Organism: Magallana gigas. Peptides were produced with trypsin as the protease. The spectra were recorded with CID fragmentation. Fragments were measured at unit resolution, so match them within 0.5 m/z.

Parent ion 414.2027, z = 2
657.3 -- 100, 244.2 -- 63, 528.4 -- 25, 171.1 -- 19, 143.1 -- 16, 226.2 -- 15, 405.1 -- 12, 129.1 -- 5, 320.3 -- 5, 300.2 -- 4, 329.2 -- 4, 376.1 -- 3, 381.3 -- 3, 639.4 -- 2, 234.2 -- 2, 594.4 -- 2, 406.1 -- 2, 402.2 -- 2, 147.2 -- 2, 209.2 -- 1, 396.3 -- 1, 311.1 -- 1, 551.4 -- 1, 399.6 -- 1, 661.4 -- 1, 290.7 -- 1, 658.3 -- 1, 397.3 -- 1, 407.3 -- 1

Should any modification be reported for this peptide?
Yes. Modification entry: oxidation on M5.

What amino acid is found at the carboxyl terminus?
K (lysine).

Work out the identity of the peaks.
147.2 = y1 | 234.2 = y2 | 381.3 = y3 | 528.4 = y4 | 657.3 = y5 | 329.2 = y5²⁺ | 171.1 = b2 | 300.2 = b3 | 129.1 = y1-H2O | 639.4 = y5-H2O | 320.3 = y5-H2O²⁺ | 143.1 = a2 | 405.1 = prec-H2O²⁺ | 658.3 = y5 M+1

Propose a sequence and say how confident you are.
1) GIEFM[Oxidation]SK (99%)

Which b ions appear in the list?
b2 and b3.

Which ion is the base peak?
Assignment for m/z 657.3: y5, i.e. the last 5 residues (EFMSK), charge 1+.

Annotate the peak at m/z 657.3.
You are looking at y5 at m/z 657.3, which corresponds to the last 5 residues (EFMSK), charge 1+.

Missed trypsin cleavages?
It has none.